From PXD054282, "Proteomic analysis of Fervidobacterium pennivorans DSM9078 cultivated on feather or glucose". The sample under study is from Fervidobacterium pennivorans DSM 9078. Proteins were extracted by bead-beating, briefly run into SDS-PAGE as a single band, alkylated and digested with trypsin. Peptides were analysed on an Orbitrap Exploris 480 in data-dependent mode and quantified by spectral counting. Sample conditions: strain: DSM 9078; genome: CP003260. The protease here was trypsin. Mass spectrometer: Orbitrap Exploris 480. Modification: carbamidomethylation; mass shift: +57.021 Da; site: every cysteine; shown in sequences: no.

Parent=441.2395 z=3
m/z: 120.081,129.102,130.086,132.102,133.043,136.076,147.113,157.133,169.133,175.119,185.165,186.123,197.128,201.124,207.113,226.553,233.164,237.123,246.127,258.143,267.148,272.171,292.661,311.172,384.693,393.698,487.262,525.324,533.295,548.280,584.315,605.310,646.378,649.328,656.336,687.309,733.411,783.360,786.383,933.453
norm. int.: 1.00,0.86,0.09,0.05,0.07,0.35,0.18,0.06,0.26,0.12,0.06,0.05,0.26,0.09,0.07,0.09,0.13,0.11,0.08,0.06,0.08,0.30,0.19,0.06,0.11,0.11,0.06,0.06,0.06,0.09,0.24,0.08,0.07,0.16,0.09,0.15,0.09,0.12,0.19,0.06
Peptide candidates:
1. IKFFHTFEPR | 99%
Modified residues: none
Chemical formula: C65H92N16O14
Error: -0.9 ppm
Share of listed intensity explained: 34%
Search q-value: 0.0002
Species: Fervidobacterium pennivorans
Residues whose order the peaks leave open: I1-F3, F7-E8
Annotated peaks: 175.119 = y1, 272.171 = y2, 548.280 = y4, 649.328 = y5, 786.383 = y6, 393.698 = y6++, 933.453 = y7, 384.693 = y6-H2O++, 186.123 = b3-H2O++, 120.081 = imm. F